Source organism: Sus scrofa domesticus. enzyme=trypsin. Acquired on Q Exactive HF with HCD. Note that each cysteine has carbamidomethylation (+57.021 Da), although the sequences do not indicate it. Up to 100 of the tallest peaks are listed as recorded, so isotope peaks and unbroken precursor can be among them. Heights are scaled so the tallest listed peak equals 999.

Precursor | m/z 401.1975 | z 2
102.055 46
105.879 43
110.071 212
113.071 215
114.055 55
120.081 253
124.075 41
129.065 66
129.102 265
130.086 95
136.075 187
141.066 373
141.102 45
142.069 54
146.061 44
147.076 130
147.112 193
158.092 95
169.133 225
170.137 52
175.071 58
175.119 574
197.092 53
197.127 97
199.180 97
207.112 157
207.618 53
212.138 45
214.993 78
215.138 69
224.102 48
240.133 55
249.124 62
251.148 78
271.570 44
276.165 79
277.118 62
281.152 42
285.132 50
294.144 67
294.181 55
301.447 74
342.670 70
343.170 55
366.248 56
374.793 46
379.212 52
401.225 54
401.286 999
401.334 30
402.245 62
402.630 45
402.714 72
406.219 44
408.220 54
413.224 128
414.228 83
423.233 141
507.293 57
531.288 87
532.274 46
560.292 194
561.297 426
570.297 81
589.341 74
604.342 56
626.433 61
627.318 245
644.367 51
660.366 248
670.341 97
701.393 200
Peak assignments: 175.119 -> y1 +R; 276.165 -> y2 +T; 423.233 -> y3 +F; 570.297 -> y4 +F; 627.318 -> y5 +G; 175.071 -> b2 +SS; 158.092 -> y1-NH3; 147.076 -> a2; 120.081 -> immonium F
Candidate: SSGFFTR
Certainty: near certain, 98%
Precursor mass error: -1.6 ppm
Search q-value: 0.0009
Order not fixed by the main ion series: none